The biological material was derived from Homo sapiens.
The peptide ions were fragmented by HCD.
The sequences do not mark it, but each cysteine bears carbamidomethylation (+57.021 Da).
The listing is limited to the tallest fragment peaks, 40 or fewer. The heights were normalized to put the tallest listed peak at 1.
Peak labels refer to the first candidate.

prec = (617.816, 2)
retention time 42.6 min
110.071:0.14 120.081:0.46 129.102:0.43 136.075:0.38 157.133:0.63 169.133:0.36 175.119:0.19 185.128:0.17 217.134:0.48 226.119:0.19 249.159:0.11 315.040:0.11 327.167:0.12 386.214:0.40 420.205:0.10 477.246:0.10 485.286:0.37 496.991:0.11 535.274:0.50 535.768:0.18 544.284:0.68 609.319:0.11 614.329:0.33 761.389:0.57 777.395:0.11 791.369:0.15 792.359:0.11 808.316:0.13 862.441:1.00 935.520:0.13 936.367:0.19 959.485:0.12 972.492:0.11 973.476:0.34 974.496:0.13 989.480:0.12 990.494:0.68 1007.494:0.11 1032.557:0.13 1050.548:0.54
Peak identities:
* 175.119 = y1 +R
* 386.214 = y4 +GPG
* 485.286 = y5 +V
* 614.329 = y6 +E
* 761.389 = y7 +F
* 862.441 = y8 +T
* 990.494 = y9 +Q
* 544.284 = y10 2+ +P
* 972.492 = y9-H2O
* 973.476 = y9-NH3
* 535.274 = y10-H2O 2+
* 535.768 = y10-NH3 2+
* 217.134 = a2
* 226.119 = PQ internal
* 327.167 = PQT internal
* 120.081 = F immonium
Possible peptides:
  FPQTFEVGPGR [very strong]
Modified residues: none
Protein's organism: Homo sapiens
Measured neutral mass: 1233.617 Da
Residues whose order the peaks leave open: G8-G10